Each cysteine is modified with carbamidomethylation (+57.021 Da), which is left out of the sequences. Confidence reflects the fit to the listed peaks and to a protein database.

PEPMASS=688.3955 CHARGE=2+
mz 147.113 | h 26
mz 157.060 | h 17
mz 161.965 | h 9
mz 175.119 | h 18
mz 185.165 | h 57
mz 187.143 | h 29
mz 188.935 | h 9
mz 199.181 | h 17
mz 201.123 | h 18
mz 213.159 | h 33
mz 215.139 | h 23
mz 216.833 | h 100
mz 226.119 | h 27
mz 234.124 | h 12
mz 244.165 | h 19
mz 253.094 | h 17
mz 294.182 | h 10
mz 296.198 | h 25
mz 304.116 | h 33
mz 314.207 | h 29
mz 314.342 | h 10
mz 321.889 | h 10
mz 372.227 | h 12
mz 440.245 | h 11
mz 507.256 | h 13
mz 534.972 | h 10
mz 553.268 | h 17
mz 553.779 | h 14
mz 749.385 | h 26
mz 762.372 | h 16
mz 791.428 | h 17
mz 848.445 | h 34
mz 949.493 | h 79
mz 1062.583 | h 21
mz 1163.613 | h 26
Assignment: IVTITGPTDAIFK
Confidence: confident, 99%
Formula: C64H106N14O19; Mass error: +0.4 ppm; Bond coverage: 7 of 12; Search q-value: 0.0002; Organism: Bos taurus; Observed mass: 1374.776 Da; Order not shown by the fragments: I1-V2, P7-I11
Annotation: y1 (147.113); a2 (185.165); int(TI-CO) (187.143); int(VT) (201.123); b2 (213.159); int(TI) (215.139); y2 (294.182); b3-H2O (296.198); b3 (314.207); y7 (791.428); y8 (848.445); y9 (949.493); y10 (1062.583)

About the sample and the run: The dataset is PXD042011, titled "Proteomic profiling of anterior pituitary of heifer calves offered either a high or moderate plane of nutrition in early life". The sample was obtained from Bos taurus. Conditions of this sample: material: anterior pituitary; treatment: high plane of nutrition; time: 21 weeks of age. The proteins were cleaved with trypsin. Instrument: Q Exactive HF (fragmentation by HCD).